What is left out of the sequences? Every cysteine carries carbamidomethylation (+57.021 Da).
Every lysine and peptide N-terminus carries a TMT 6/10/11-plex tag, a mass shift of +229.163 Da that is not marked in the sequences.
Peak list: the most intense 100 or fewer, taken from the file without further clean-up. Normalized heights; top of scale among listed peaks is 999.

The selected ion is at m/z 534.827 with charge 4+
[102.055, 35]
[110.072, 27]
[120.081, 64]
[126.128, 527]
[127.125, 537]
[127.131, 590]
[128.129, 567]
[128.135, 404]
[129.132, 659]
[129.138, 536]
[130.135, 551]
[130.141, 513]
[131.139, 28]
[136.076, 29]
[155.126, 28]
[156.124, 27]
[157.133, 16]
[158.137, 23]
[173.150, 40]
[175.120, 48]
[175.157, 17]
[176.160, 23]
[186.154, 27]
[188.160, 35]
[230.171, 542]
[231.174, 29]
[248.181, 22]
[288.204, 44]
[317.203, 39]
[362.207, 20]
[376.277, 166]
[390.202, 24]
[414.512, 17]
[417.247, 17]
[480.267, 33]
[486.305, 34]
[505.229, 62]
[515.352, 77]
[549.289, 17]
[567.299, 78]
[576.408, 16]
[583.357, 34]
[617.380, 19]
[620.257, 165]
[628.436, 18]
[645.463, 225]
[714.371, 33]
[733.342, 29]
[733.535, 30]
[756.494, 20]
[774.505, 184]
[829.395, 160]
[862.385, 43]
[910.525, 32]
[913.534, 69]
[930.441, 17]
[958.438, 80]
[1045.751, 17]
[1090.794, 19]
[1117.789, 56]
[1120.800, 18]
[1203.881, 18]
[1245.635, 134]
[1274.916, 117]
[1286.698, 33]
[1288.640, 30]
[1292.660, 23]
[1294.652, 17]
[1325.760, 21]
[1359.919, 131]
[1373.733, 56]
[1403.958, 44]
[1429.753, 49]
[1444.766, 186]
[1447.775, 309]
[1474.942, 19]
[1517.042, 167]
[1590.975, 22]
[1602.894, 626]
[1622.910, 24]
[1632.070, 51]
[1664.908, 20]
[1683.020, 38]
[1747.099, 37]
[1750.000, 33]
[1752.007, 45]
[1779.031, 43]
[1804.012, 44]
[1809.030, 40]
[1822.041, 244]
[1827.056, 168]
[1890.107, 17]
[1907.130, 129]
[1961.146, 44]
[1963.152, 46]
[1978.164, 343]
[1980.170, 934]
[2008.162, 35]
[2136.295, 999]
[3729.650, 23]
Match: CDDLEALKKK - fairly confident
Modified residues: only the fixed ones | Chemical formula: C83[13C]16H170N18[15N]4O26S | Monoisotopic mass: 2135.2796 Da | Bond coverage: 9 of 9 | Neutral mass: 2135.279 Da | Residues whose order the peaks leave open: none
Assignments:
y1	376.28
y2	733.54
y3	1090.79
y4	1203.88
y5	1274.92
y6	1403.96
y7	1517.04
y8	1632.07
y9	1747.10
b1	390.20
b2	505.23
b3	620.26
b4	733.34
b5	862.39
a1	362.21
prec	2136.30
immonium E	102.06
whole tag	230.17
reporter	126.13
reporter	127.13
reporter	127.13
reporter	128.13
reporter	128.14
reporter	129.13
reporter	129.14
reporter	130.14
reporter	130.14
reporter	131.14
whole tag 13C	231.17

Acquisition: Sampled organism(s): Homo sapiens. Recorded for this sample: strain: iPSC line with NKX2-1 GFP and SFTPC tdTomato reporters; material: iPSC-derived alveolar epithelial type 2 cells; genotype: doxycycline-inducible KRAS G12D in AAVS1; extract: whole proteome; tmt mix: doxycycline vs vehicle. Protein digestion was performed with trypsin. Instrument = Q Exactive HF-X. The peak lists were processed by MaxQuant, which moves fragments of known charge to their 1+ m/z.